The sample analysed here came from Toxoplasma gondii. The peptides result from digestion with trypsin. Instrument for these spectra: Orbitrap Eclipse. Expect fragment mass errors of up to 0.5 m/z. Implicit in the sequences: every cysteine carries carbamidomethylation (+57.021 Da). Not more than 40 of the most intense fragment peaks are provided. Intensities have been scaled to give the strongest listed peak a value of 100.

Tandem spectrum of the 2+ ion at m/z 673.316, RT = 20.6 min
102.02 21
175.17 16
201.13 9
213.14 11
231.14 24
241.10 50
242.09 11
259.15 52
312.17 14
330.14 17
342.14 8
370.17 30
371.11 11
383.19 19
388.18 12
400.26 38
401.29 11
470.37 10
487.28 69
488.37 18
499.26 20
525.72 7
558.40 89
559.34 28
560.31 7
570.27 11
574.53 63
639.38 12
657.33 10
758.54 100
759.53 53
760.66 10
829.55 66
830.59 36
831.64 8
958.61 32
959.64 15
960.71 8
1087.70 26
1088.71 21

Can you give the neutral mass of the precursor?
1344.617 Da [(m/z − 1.00728) × 2].

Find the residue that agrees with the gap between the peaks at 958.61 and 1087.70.
The observed gap, 129.09, agrees with the residue mass of glutamate (E), 129.04.

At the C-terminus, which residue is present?
The residue is arginine (R).

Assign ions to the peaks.
758.54 y7 | 558.40 y5 | 487.28 y4 | 829.55 y8 | 759.53 y7 isotope | 259.15 b2 | 241.10 b2-H2O | 400.26 y3 | 830.59 y8 isotope | 958.61 y9 | 370.17 b3-H2O | 559.34 y5 isotope | 1087.70 y10 | 231.14 a2 | 102.02 a1 | 1088.71 y10 isotope | 499.26 b4-H2O | 383.19 y3-NH3 | 488.37 y4 isotope | 175.17 y1 | 959.64 y9 isotope | 388.18 b3 | 401.29 y3 isotope | 371.11 b3-H2O isotope | 570.27 b5-H2O | 657.33 b6-H2O | 470.37 y4-NH3

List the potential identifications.
EEEEASLASPQR
Assignment confidence: 99%

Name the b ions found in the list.
b2 and b3.

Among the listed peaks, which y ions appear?
y1, y3, y4, y5, y7, y8, y9 and y10.

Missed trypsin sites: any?
None were missed.

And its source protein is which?
Gliding-associated protein GAP70 (GAP70, S8F2K4), residues 59 to 70.